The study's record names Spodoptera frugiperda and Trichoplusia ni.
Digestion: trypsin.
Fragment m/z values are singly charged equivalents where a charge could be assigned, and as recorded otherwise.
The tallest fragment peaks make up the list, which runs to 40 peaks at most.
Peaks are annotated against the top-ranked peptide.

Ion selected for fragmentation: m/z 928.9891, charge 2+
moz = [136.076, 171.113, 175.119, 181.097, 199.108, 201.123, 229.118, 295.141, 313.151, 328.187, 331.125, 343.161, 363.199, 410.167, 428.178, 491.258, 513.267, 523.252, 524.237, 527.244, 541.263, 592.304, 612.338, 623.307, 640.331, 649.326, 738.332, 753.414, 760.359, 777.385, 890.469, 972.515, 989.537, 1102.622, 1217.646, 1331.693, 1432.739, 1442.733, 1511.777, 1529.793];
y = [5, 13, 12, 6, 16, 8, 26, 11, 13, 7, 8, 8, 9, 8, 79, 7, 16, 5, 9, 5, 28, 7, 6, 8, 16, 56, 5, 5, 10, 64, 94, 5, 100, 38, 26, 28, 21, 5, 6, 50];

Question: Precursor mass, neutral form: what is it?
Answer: Evaluating 2 × (m/z − 1.00728) gives 1855.964 Da.

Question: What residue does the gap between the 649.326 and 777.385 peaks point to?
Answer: It works out to 128.059, which fits glutamine (Q) (residue mass 128.059).

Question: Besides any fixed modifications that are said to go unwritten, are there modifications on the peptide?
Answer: The answer is no.

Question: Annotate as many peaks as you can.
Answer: y1 (175.12) | y3 (363.20) | y4 (491.26) | y5 (592.30) | y6 (649.33) | y7 (777.39) | y8 (890.47) | y9 (989.54) | y10 (1102.62) | y11 (1217.65) | y12 (1331.69) | y13 (1432.74) | y14 (1529.79) | b2 (229.12) | b3 (328.19) | b6 (640.33) | y7-17 (760.36) | y9-17 (972.52) | y14-18 (1511.78) | b6-17 (623.31) | b7-17 (738.33) | a2 (201.12) | a6 (612.34) | int. PT-28 (171.11) | int. PT-18 (181.10) | int. PT (199.11) | int. PTN-18 (295.14) | int. PTN (313.15) | int. TND (331.13) | int. NDI (343.16) | int. PTND (428.18) | int. PTNDI (541.26)

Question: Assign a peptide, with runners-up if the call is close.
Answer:
- LDVPTNDIVIQGTQSTR: near certain